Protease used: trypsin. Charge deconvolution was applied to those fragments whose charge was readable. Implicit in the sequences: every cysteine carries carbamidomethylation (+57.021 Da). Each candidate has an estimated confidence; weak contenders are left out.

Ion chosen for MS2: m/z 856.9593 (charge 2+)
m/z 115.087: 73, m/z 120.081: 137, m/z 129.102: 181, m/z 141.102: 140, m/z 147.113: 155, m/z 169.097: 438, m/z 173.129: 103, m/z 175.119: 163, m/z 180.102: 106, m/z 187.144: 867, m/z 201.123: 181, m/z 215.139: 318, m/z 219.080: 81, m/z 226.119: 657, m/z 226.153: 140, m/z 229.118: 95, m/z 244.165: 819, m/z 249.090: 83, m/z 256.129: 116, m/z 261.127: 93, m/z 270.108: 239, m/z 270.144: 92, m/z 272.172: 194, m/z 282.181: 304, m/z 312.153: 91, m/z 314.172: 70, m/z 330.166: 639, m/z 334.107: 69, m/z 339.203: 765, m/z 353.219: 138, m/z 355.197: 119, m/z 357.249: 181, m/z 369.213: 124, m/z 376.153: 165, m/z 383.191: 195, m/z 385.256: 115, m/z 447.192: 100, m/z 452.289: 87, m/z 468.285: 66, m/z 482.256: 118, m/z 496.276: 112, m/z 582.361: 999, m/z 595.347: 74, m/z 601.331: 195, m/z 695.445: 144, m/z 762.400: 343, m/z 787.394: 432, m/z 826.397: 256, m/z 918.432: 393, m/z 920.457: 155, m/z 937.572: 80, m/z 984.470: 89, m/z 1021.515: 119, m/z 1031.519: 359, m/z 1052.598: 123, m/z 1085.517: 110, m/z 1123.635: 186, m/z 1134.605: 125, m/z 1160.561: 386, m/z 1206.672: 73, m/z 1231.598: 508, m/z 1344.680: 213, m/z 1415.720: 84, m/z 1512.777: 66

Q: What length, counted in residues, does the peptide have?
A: 15 amino acid residues.

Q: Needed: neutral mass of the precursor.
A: 1711.904 Da = 2 × (m/z − 1.00728).

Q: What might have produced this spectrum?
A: TIDLM(+15.99)ADELLPQIPK (99%)

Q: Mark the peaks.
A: 129.102 y1-H2O+, 147.113 y1+, 187.144 a2+, 215.139 b2+, 226.153 y2-H2O+, 244.165 y2+, 312.153 b3-H2O+, 330.166 b3+, 334.107 int M(+15.99)AD, 339.203 int LPQ, 357.249 y3+, 376.153 int DLM(+15.99), 447.192 int DLM(+15.99)A, 452.289 int LLPQ, 468.285 y4-NH3+, 582.361 y5+, 695.445 y6+, 937.572 y8+, 1052.598 y9+, 1123.635 y10+, 1206.672 y11-CH4SO+

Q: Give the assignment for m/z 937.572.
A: That's y8+ at m/z 937.572, in other words the last 8 residues (ELLPQIPK), charge 1+.

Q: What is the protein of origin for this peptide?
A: Inhibitor of growth protein (LOC118271898, A0A2H1X030, Spodoptera frugiperda), residues 41 to 55.

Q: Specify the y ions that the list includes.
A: y1, y2, y3, y5, y6, y8, y9 and y10.